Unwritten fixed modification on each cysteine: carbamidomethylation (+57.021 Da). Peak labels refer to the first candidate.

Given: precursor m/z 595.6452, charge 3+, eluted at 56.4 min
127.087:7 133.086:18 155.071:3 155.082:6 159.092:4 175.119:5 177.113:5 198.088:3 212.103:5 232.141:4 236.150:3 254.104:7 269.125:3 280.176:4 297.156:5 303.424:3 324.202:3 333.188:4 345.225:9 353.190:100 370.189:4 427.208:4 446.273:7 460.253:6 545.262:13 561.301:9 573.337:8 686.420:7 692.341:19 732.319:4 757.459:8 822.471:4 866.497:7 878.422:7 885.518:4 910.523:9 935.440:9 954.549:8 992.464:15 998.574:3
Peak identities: {"y1+": 175.119, "y2+": 232.141, "y3+": 345.225, "y4+": 460.253, "y5+": 573.337, "y6+": 686.420, "b7+": 732.319, "y7+": 757.459, "y8+": 885.518}
ID: QAMLGCAPAQALLDLGR
Confidence: very high
Monoisotopic mass: 1783.9073 Da | Bonds covered: 9 of 16 | Protein match: CRISPR-associated protein Csd2 (NITINOP_2581, A0A0S4KSV4) | Protein's organism: Candidatus Nitrospira | Residues the ladder does not order: Q1-A7, P8-A9

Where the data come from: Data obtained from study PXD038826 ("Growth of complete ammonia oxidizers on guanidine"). The analysed material came from Candidatus Nitrospira inopinata. The peptides result from digestion with trypsin. Instrument: Q Exactive HF, HCD.